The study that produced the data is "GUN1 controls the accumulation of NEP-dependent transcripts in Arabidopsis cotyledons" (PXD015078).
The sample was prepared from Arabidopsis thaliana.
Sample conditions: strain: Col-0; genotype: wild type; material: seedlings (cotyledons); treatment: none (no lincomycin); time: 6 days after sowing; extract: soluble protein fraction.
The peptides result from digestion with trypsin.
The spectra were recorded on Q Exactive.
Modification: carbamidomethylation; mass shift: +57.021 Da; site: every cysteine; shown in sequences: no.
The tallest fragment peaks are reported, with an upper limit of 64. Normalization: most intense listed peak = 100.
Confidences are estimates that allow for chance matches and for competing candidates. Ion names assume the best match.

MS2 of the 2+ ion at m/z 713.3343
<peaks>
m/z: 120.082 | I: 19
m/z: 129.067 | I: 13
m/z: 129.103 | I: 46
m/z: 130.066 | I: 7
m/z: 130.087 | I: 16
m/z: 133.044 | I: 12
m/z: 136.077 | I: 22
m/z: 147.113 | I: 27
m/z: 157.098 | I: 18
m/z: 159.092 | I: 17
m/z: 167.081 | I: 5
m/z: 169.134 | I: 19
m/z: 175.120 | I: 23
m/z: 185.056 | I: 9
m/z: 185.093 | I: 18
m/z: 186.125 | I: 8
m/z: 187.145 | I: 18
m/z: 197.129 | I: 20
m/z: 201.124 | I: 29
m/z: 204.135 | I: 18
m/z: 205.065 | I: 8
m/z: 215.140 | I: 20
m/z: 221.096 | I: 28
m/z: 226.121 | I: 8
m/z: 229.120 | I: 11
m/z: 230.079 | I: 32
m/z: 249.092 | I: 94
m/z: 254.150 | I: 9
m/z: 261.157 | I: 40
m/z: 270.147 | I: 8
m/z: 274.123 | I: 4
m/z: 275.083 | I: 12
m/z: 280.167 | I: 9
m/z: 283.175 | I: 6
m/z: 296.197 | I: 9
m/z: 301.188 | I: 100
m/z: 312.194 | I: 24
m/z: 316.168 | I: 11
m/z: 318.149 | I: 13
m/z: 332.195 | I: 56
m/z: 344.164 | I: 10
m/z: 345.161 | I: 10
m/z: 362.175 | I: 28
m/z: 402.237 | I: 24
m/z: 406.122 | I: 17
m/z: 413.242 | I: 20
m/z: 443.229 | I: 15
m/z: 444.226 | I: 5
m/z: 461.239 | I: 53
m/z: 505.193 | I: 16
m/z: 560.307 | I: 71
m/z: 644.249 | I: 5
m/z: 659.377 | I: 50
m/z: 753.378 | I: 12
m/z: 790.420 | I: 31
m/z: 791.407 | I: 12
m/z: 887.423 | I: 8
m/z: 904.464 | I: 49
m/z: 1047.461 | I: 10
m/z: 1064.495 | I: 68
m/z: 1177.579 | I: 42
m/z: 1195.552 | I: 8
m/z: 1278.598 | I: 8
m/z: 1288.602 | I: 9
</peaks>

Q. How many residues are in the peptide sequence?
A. It has 13 residues.

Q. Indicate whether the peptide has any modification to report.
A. Yes, specifically oxidation on M1.

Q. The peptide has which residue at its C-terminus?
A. K = lysine.

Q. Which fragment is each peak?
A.
129.067  internal AG
129.103  y1-H2O
130.087  y1-NH3
133.044  immonium C(cam)
147.113  y1
185.093  b2-CH4SO
186.125  y2-H2O
187.145  internal TL-CO
197.129  internal TL-H2O
201.124  internal VE-CO
204.135  y2
215.140  internal TL
221.096  a2
229.120  internal VE
249.092  b2
261.157  y3
274.123  internal LC
275.083  internal CN
332.195  y4
344.164  b3-H2O
345.161  internal NMV
362.175  b3
406.122  internal CNM
443.229  y5-H2O
444.226  y9-NH3++
461.239  y5
505.193  internal CNMV
560.307  y6
659.377  y7
790.420  y8
904.464  y9
1047.461  y10-NH3
1064.495  y10
1177.579  y11

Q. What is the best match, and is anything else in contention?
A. M[+15.9949]TLCNMVVEAGGK (0.99)

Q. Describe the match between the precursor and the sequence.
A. By calculation the m/z is 713.3304, which means an error of +5.5 ppm.

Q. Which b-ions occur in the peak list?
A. b2 and b3.

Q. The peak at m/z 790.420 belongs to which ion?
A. Assignment for m/z 790.420: y8, i.e. the last 8 residues (MVVEAGGK), charge 1+.

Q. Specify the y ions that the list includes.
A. y1, y2, y3, y4, y5, y6, y7, y8, y9, y10 and y11.